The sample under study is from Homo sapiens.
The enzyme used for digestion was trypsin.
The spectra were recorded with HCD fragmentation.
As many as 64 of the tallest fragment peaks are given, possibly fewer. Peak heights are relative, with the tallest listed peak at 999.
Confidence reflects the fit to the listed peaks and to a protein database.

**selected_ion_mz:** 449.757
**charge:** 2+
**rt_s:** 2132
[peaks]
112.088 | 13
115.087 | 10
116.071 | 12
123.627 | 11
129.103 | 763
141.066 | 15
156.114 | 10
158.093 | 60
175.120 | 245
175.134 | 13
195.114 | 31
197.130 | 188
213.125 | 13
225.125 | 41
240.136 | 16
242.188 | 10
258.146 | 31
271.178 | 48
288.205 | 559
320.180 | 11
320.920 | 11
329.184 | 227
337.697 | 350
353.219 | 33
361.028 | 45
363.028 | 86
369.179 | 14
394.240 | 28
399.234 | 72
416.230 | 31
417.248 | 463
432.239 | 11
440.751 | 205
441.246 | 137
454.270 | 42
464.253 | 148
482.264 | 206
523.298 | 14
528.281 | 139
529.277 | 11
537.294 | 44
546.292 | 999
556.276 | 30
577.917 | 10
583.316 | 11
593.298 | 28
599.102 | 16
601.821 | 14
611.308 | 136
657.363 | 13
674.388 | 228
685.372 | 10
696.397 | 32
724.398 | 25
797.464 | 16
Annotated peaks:
- y1+, 175.120
- y2+, 288.205
- y3+, 417.248
- y4+, 546.292
- y5+, 674.388
- y5++, 337.697
- y6++, 394.240
- b2+, 225.125
- b3+, 353.219
- b4+, 482.264
- b5+, 611.308
- b6+, 724.398
- y1-NH3+, 158.093
- y2-NH3+, 271.178
- y3-H2O+, 399.234
- y4-H2O+, 528.281
- y5-NH3+, 657.363
- y5-NH3++, 329.184
- b4-H2O+, 464.253
- b5-H2O+, 593.298
- a2+, 197.130
- a4+, 454.270
- a5+, 583.316
- a6+, 696.397
- prec-H2O++, 440.751
- prec-NH3++, 441.246
- int(KE-H2O), 240.136
- int(LK), 242.188
- int(KE), 258.146
- imm(R-NH3), 112.088
Interpretation: (-17.03)-QLKEELR, confident
Modified residues: cyclisation to pyroglutamate on the N-terminus
Matched intensity: 79%
Source protein: Transcriptional repressor p66-alpha (GATAD2A, Q86YP4)
Species: Homo sapiens
Precursor neutral mass: 897.499 Da
Order not fixed by the main ion series: none